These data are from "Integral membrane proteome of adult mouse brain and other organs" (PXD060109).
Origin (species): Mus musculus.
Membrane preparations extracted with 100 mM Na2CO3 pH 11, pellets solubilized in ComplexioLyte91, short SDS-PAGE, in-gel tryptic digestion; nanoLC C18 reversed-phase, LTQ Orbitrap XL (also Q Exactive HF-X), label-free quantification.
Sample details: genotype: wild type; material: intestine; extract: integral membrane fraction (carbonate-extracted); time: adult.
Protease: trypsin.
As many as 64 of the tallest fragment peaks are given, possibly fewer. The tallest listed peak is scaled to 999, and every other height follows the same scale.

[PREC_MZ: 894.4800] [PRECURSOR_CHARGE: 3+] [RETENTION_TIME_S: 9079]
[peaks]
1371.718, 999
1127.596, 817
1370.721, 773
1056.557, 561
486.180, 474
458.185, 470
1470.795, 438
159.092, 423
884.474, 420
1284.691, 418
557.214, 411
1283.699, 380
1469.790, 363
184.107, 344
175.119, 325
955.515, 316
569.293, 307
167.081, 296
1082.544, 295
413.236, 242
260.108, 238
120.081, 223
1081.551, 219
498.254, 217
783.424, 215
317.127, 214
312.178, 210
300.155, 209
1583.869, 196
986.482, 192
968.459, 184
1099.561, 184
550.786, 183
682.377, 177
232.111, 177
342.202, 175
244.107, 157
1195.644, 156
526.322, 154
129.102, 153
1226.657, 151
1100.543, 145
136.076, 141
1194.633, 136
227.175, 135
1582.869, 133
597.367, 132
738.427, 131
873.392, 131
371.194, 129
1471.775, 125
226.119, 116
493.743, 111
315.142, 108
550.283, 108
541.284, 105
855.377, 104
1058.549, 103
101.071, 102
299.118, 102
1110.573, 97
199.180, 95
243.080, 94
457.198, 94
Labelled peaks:
101.071: a(1)
159.092: immonium W
175.119: y(1)
199.180: int. LL-CO
227.175: int. LL
232.111: a(2)
243.080: b(2)-NH3
244.107: int. GW
260.108: b(2)
299.118: b(3)-H2O
300.155: int. LAD
312.178: y(2)
317.127: b(3)
342.202: int. DLL
371.194: int. ALAD
486.180: b(4)-NH3
498.254: y(3)
557.214: b(5)-NH3
569.293: y(4)
682.377: y(5)
783.424: y(6)
855.377: b(8)-H2O
873.392: b(8)
884.474: y(7)
955.515: y(8)
968.459: b(9)-H2O
986.482: b(9)
1056.557: y(9)
1081.551: b(10)-H2O
1082.544: b(10)-NH3
1099.561: b(10)
1110.573: y(10)-NH3
1127.596: y(10)
1194.633: b(11)-H2O
1195.644: b(11)-H2O 13C
1226.657: y(11)
1283.699: y(12)
1284.691: y(12) 13C
1370.721: y(13)
1371.718: y(13) 13C
1469.790: y(14)
1470.795: y(14) 13C
1582.869: y(15)
1583.869: y(15) 13C
Best hit: QMGWALADLLLVSGVATATTLAWHR, firm, 99%
Mods: none | Calculated mass: 2680.4159 Da | Explained intensity: 78% | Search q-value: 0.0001 | Protein: Translocator protein (Tspo, P50637) | Protein positions: 104-128 | Neutral mass: 2680.418 Da